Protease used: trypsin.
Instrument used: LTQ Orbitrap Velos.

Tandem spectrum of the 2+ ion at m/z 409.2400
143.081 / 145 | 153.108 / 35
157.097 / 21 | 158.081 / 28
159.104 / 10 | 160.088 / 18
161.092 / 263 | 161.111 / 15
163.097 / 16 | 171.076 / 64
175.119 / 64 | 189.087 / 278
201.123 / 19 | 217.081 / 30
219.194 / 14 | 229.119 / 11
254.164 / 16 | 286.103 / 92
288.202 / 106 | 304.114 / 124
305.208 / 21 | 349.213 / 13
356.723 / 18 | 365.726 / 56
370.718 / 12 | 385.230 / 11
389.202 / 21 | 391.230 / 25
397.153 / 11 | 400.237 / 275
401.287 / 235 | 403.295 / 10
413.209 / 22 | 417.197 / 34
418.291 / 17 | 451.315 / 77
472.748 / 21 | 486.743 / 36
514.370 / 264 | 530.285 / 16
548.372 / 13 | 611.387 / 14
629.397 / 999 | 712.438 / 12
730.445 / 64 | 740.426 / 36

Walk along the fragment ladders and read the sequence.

The precursor m/z of 409.2400 at charge 2+ translates to a neutral mass of 816.465 Da.

y series, C-terminal residue first, counted from water plus a proton (19.018):
y1 175.119: +156.101 = R
y2 288.202: +113.083 = L/I
y3 401.287: +113.085 = L/I
y4 514.370: +113.083 = L/I
Spacing between the final y ion and MH+: 303.10 = a stretch that the mass alone does not identify

From the N-terminus, the b series, with one proton (1.007) as its origin:
b2 217.081: +216.074 = a gap (could be D + T, or E + S, in either order)
b3 304.114: +87.033 = S
b4 417.197: +113.083 = L/I
b5 530.285: +113.088 = L/I
Remaining mass between the last b ion and MH+ - H2O: 269.18 = a gap (could be L/I + R, in either order)

That gives [216.074 Da]SLLLR; these steps do not settle the rest. I and L are not distinguished.

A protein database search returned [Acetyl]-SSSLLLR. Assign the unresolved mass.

216.074 = [Acetyl]-SS (calculated 216.075)
Calculated mass 816.471 Da; observed 816.465 Da.

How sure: 90%
Lower-ranked matches: [Acetyl]-SSSILLR (prob. 5%)
What each peak is, assuming the first:
- 189.087: a2
- 400.237: parent-H2O^2
- 514.370: y4
- 401.287: y3
- 304.114: b3
- 288.202: y2
- 286.103: b3-H2O
- 175.119: y1
- 417.197: b4
- 217.081: b2
- 389.202: a4
- 201.123: int(SL)
- 530.285: b5